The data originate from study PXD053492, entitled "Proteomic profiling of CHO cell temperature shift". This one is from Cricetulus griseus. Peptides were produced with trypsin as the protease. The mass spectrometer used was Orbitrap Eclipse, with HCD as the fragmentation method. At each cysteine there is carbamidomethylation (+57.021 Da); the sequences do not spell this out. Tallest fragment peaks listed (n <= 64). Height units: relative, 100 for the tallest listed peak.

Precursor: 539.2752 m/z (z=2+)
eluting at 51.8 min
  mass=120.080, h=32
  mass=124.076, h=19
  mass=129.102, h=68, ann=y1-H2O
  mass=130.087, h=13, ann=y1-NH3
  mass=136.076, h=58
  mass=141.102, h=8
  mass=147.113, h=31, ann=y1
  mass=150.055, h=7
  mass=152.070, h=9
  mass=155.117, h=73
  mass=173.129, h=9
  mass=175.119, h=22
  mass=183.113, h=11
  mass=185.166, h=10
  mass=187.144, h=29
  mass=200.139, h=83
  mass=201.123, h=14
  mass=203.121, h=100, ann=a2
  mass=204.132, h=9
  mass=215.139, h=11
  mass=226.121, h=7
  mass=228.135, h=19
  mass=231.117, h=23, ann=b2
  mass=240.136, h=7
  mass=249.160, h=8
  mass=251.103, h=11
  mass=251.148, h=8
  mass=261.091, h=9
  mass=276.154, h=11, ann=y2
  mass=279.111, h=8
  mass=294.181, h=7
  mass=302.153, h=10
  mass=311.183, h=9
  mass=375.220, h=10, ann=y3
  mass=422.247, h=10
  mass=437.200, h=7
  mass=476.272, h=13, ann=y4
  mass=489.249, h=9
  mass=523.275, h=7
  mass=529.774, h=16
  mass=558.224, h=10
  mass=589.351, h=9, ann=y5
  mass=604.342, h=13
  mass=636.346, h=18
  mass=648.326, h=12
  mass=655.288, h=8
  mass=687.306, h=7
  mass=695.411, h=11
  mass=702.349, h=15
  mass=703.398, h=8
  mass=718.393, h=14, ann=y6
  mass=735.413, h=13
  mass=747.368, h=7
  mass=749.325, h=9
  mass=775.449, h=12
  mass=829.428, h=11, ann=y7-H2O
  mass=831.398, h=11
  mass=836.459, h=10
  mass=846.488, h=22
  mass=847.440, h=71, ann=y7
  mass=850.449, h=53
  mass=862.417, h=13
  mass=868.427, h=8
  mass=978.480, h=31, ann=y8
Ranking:
- VMEEITVEK (confidence 99%)
Chemical formula: C46H80N10O17S; Monoisotopic mass: 1076.5424 Da; Mass error: -6.0 ppm; Bonds covered: 8 of 8; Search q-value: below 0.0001; Precursor neutral mass: 1076.536 Da